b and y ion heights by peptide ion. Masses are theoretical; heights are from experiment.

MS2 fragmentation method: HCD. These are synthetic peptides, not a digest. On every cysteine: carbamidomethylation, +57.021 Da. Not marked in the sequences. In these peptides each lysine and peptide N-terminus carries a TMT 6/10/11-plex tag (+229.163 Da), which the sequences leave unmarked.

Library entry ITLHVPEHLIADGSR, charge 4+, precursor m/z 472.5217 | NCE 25
175.119 5 y1
309.664 5 y6^2
319.172 22 y3
343.254 7 b1
347.726 78 b4^2
366.206 3 y7^2
386.227 40 b8^3
397.260 27 b5^2
423.922 35 b9^3
434.199 18 y4
434.735 12 y8^2
444.234 11 y12^3
444.302 16 b2
461.617 11 b10^3
485.296 6 b11^3
499.257 4 y9^2
505.237 89 y5
510.308 27 b7^2
523.638 5 b12^3
547.783 79 y10^2
557.386 42 b3
578.837 100 b8^2
597.317 25 y11^2
618.321 60 y6
635.379 28 b9^2
694.445 11 b4
731.405 10 y7
793.513 16 b5
868.464 3 y8
1094.559 3 y10

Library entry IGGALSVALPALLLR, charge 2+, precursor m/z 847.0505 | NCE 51
175.119 100 y1
288.203 14 y2
343.254 38 b1
400.276 31 b2
401.287 10 y3
457.297 54 b3
514.371 5 y4
528.334 89 b4
585.408 3 y5
641.418 55 b5
682.461 14 y6
728.450 89 b6
795.545 3 y7
827.519 27 b7
866.582 3 y8
898.556 35 b8
965.651 2 y9
1011.640 5 b9
1052.683 2 y10
1350.847 2 y14

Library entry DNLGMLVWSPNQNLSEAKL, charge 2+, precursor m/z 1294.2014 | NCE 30
345.197 18 b1
459.240 11 b2
489.360 14 y2
560.397 22 y3
572.324 20 b3
629.346 13 b4
671.880 1 y10^2
689.440 9 y4
715.396 1 y11^2
760.386 35 b5
776.472 18 y5
873.470 60 b6
889.556 8 y6
972.539 100 b7
1003.599 10 y7
1122.106 1 y18^2
1131.657 7 y8
1158.618 47 b8
1228.654 36 b18^2
1245.650 44 b9
1342.753 57 y10
1429.785 43 y11
1584.804 2 b12
1615.864 34 y12
1698.847 2 b13
1714.932 12 y13
1811.931 3 b14
1828.017 4 y14

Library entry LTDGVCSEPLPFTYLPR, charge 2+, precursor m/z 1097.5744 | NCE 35
175.119 8 y1
272.172 22 y2
343.254 38 b1
385.256 7 y3
444.302 16 b2
548.319 8 y4
559.329 100 b3
616.350 28 b4
649.367 7 y5
715.419 29 b5
796.435 3 y6
875.449 20 b6
893.488 36 y7
962.481 13 b7
1006.572 3 y8
1091.524 53 b8
1103.625 80 y9
1188.577 12 b9
1232.667 10 y10
1301.661 51 b10
1319.699 18 y11
1479.730 34 y12
1545.782 3 b12
1578.798 6 y13
1635.820 85 y14
1646.830 2 b13
1750.847 18 y15
1809.893 2 b14
1851.895 29 y16
1922.977 3 b15

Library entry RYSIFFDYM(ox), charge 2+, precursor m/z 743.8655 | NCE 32
166.053 9 y1
329.117 6 y2
386.271 1 b1
444.144 1 y3
448.763 4 b5^2
522.297 4 b6^2
579.811 100 b7^2
636.367 1 b3
661.343 12 b8^2
749.451 3 b4
896.519 5 b5
1043.588 3 b6
1158.615 15 b7
1321.678 2 b8

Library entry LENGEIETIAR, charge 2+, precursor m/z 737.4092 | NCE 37
175.119 73 y1
246.156 11 y2
343.254 38 b1
359.240 7 y3
460.288 41 y4
472.297 32 b2
586.340 15 b3
589.330 7 y5
643.361 18 b4
702.414 29 y6
772.404 100 b5
831.457 4 y7
885.488 38 b6
888.479 16 y8
1002.521 33 y9
1014.531 41 b7
1115.578 29 b8
1131.564 38 y10
1228.662 6 b9

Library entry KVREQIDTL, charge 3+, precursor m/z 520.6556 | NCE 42
132.102 56 y1
233.150 38 y2
294.218 10 b1^2
343.752 13 b2^2
421.802 10 b3^2
486.324 64 b4^2
550.353 59 b5^2
587.428 3 b1
606.895 13 b6^2
664.409 100 b7^2
714.932 3 b8^2
1099.699 3 b5

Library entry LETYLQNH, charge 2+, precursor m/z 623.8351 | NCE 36
156.077 62 y1
270.120 22 y2
343.254 14 b1
472.297 20 b2
573.345 46 b3
736.408 100 b4
849.492 65 b5
977.551 38 b6
1091.593 28 b7

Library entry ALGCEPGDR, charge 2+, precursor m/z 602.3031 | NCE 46
175.119 100 y1
287.135 19 y5^2
290.146 5 y2
301.207 46 b1
347.167 3 y3
414.291 20 b2
444.220 76 y4
471.313 28 b3
573.263 2 y5
631.344 23 b4
760.386 9 b5
790.315 6 y7
903.399 4 y8

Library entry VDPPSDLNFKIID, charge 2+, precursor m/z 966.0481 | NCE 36
329.239 12 b1
444.266 100 b2
541.318 2 b3
717.471 4 y4
744.419 5 y11^2
786.445 14 b10^2
840.430 4 b6
842.987 7 b11^2
864.539 3 y5
899.529 3 b12^2
978.582 2 y6
1067.557 2 b8
1091.666 7 y7
1206.693 1 y8
1293.725 2 y9
1390.778 3 y10
1487.831 19 y11

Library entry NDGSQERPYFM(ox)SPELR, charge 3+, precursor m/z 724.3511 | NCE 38
175.119 55 y1
288.203 100 y2
344.213 10 b1
459.240 38 b2
508.752 33 b7^2
514.298 19 y4
516.262 7 b3
601.330 7 y5
603.294 14 b4
638.810 10 b9^2
656.329 2 y10^2
712.344 14 b10^2
731.352 17 b5
748.366 2 y6
785.862 2 b11^2
829.378 2 b12^2
856.907 5 y14^2
860.395 12 b6
942.425 7 b14^2
1155.550 2 y9

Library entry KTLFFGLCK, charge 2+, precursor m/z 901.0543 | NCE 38
376.276 68 y1
474.818 4 b4^2
536.306 66 y2
548.352 7 b5^2
576.863 17 b6^2
587.428 100 b1
633.405 12 b7^2
649.390 16 y3
688.476 45 b2
706.412 73 y4
801.560 49 b3
853.480 56 y5
948.628 61 b4
1000.549 43 y6
1095.697 21 b5
1113.633 24 y7
1152.718 36 b6
1214.681 40 y8
1265.802 21 b7
1425.833 11 b8